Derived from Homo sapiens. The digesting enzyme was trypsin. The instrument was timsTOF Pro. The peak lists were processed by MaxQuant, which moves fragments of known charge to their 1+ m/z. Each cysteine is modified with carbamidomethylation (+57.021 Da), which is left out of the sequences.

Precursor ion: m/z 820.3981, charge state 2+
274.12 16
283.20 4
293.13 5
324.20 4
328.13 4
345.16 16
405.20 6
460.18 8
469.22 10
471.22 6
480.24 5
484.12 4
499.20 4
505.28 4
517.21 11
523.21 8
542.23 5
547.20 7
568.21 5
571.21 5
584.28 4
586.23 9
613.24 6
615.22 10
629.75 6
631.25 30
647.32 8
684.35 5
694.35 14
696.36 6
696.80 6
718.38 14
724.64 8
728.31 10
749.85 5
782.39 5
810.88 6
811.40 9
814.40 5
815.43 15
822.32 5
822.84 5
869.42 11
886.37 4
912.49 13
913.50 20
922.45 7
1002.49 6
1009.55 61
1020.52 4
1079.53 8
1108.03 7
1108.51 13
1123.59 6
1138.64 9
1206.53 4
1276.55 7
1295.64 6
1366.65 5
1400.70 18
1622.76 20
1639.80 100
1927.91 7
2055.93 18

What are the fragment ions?
718.38 y6, 815.43 y7 +P, 912.49 y8 +P, 1009.55 y9 +P, 505.28 y9(2+), 1123.59 y10 +N, 1295.64 y12 +DG, 1366.65 y13 +A, 274.12 b2 +CL, 345.16 b3 +A, 460.18 b4 +D, 517.21 b5 +G, 631.25 b6 +N, 728.31 b7 +P, 1206.53 b11, 499.20 b5-18, 613.24 b6-18, 1276.55 b12-17, 811.40 precursor-18(2+)

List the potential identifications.
CLADGNPPPHFSISK
Probability correct: 99%

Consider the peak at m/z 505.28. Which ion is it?
The signal at m/z 505.28 corresponds to y9(2+), namely the last 9 residues (PPPHFSISK), charge 2+.

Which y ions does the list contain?
y6, y7, y8, y9, y10, y12 and y13.

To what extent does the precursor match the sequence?
The calculated m/z comes out at 820.3985, for an error of -0.5 ppm.

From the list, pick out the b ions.
b2, b3, b4, b5, b6, b7 and b11.